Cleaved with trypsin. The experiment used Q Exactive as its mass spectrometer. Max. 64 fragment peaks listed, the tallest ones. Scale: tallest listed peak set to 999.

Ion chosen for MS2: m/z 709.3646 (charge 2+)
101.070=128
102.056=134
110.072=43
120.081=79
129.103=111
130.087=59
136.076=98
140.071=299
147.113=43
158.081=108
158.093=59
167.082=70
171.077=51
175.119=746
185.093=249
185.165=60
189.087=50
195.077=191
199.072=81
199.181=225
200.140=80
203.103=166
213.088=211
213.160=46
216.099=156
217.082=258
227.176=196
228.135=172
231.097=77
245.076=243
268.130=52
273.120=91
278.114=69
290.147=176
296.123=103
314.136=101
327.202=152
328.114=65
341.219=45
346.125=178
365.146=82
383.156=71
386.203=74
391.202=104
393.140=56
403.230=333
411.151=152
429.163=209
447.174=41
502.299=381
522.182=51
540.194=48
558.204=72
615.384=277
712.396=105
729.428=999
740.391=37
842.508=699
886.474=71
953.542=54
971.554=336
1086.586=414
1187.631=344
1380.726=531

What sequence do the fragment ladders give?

Converting the precursor at m/z 709.3646 (2+) to neutral mass gives 1416.715 Da.

y series, read from the C-terminus, beginning at water plus a proton (19.018):
y1 175.119: +156.101 = R
y2 290.147: +115.028 = D
y3 403.230: +113.083 = L/I
y4 502.299: +99.069 = V
y5 615.384: +113.085 = L/I
y6 729.428: +114.044 = N
y7 842.508: +113.080 = L/I
y8 971.554: +129.046 = E
y9 1086.586: +115.032 = D
y10 1187.631: +101.045 = T
Taking the last y ion from MH+ leaves 230.09 = a gap consistent with E + T, or M + V

Series: b; read from: N-terminus; start: a proton (1.007):
b2 231.097: +230.090 = a gap consistent with E + T, or M + V
b4 447.174: +216.077 = a gap consistent with D + T, or E + S

Putting the steps together: <gap 230.090>TDELNLVLDR. This is not a full sequence. L = Leu or Ile.

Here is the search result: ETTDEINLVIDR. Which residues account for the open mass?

Gap 230.090 -> ET (230.090)
Peptide mass: 1416.710 Da (calculated).

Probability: 99%
Ions assigned:
- 729.428: y6
- 175.119: y1
- 842.508: y7
- 1086.586: y9
- 502.299: y4
- 1187.631: y10
- 971.554: y8
- 403.230: y3
- 615.384: y5
- 217.082: TD internal
- 245.076: DE internal
- 213.088: b2-H2O
- 429.163: b4-H2O
- 346.125: TDE internal
- 290.147: y2
- 228.135: IN internal
- 203.103: a2
- 327.202: NLV internal
- 102.056: a1
- 712.396: y6-NH3
- 314.136: b3-H2O
- 273.120: y2-NH3
- 199.072: TD-H2O internal
- 200.140: IN-CO internal
- 231.097: b2
- 386.203: y3-NH3
- 558.204: b5-H2O
- 328.114: TDE-H2O internal
- 185.165: LV-CO internal
- 158.093: y1-NH3
- 953.542: y8-H2O
- 189.087: TD-CO internal
- 213.160: LV internal
- 341.219: INL internal
- 447.174: b4